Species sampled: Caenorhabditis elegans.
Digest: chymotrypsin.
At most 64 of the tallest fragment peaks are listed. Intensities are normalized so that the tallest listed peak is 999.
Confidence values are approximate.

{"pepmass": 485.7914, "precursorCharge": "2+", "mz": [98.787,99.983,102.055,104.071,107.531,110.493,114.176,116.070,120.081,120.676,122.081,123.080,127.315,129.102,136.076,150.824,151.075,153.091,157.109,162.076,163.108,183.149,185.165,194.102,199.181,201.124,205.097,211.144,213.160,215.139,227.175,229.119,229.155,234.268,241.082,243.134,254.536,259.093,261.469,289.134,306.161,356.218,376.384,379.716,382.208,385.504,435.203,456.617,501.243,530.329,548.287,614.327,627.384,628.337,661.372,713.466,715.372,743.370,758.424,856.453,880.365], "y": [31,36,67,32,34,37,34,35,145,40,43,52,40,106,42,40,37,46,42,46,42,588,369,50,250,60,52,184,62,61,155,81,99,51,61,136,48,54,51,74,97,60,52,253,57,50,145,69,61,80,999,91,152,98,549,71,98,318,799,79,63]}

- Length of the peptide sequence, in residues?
  A total of 8 residues.

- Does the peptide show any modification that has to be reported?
  No, nothing to report.

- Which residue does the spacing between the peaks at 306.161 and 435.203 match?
  Subtraction gives 129.042, which matches the residue mass of glutamate (E) (129.043).

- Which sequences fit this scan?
  VLPILERM (prob. 99%)

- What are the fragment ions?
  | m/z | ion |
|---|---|
| 102.055 | immonium E |
| 183.149 | int. LP-CO |
| 185.165 | a2 |
| 199.181 | int. IL-CO |
| 211.144 | int. LP |
| 213.160 | b2 |
| 215.139 | int. LE-CO |
| 227.175 | int. IL |
| 243.134 | int. LE |
| 289.134 | y2-NH3 |
| 306.161 | y2 |
| 356.218 | int. ILE |
| 379.716 | y6^2 |
| 435.203 | y3 |
| 548.287 | y4 |
| 661.372 | y5 |
| 758.424 | y6 |

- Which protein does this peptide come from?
  RNA helicase (ddx-27, Q95XM9), residues 203 to 210.

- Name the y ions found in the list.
  y2, y3, y4, y5 and y6.